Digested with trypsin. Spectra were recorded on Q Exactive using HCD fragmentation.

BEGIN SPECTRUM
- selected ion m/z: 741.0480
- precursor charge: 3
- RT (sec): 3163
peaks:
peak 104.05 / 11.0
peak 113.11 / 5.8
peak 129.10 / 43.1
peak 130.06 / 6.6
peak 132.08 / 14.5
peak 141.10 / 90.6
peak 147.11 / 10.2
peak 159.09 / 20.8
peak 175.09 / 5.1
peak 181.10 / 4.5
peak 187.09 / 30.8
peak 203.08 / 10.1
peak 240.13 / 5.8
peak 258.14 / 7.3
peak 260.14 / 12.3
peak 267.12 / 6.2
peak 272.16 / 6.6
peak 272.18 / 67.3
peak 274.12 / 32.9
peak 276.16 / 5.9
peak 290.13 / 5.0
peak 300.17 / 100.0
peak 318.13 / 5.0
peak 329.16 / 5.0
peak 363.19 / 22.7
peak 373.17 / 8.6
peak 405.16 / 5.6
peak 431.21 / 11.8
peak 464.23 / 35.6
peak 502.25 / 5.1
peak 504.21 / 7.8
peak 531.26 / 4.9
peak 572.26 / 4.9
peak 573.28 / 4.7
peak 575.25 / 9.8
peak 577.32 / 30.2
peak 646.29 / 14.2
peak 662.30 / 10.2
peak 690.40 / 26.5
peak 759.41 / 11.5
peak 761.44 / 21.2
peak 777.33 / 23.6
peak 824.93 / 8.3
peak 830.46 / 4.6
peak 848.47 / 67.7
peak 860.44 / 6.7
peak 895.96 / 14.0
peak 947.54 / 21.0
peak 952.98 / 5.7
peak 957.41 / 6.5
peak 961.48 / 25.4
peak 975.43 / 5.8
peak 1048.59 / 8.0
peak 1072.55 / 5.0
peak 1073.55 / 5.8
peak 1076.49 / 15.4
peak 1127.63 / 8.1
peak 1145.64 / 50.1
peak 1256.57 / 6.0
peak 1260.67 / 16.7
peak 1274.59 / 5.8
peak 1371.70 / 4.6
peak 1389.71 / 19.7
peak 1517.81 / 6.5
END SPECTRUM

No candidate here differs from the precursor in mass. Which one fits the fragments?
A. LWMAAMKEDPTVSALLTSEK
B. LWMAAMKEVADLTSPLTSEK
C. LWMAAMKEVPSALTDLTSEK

Choice A, LWMAAMKEDPTVSALLTSEK.

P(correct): 0.99
Fragment assignments:
104.05  imm M
129.10  y1-H2O
147.11  y1
159.09  imm W
175.09  MA-CO internal
203.08  MA internal
258.14  y2-H2O
260.14  MK internal
272.16  SAL internal
272.18  a2
274.12  MAA internal
276.16  y2
290.13  WM-CO internal
300.17  b2
318.13  WM internal
363.19  y3
373.17  KED internal
405.16  MAAM internal
431.21  b3
464.23  y4
502.25  b4
504.21  MKED internal
573.28  b5
577.32  y5
690.40  y6
759.41  y14++
761.44  y7
824.93  y15++
830.46  y8-H2O
848.47  y8
860.44  y16++
895.96  y17++
947.54  y9
1048.59  y10
1076.49  b9
1127.63  y11-H2O
1145.64  y11
1256.57  b11-H2O
1260.67  y12
1274.59  b11
1371.70  y13-H2O
1389.71  y13
1517.81  y14